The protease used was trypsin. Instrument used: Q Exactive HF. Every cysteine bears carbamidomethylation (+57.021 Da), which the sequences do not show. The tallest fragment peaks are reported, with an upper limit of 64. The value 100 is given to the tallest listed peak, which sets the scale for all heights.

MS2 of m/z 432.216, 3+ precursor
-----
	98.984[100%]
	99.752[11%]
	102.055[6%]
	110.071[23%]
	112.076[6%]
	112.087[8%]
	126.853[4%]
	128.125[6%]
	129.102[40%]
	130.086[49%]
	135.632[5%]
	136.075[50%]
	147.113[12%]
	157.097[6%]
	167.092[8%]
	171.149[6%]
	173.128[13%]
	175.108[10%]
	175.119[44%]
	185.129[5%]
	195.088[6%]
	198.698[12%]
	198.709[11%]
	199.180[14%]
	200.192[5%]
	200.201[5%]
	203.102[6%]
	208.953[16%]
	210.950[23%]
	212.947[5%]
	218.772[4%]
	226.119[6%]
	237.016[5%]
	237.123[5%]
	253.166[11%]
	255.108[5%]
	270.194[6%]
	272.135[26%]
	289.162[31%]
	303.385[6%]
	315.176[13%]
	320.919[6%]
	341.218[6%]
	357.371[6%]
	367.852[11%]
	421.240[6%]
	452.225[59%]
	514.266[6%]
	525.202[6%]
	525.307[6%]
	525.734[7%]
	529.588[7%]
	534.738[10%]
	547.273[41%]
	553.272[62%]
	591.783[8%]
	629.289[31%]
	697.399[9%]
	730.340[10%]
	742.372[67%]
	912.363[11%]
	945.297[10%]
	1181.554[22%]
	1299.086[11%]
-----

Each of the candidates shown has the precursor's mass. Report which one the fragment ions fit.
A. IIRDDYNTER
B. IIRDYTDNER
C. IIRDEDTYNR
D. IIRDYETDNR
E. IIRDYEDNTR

Choose C, IIRDEDTYNR.

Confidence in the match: 99%
Explained peaks:
b(6)	742.372
y(4)	553.272
y(3)	452.225
immonium Y	136.075
y(1)	175.119
y(2)	289.162
y(2)-17	272.135
y(9)	1181.554
a(2)	199.180
y(7)	912.363
y(8)^2+	534.738
immonium R-17	112.087
y(8)-18^2+	525.734
immonium E	102.055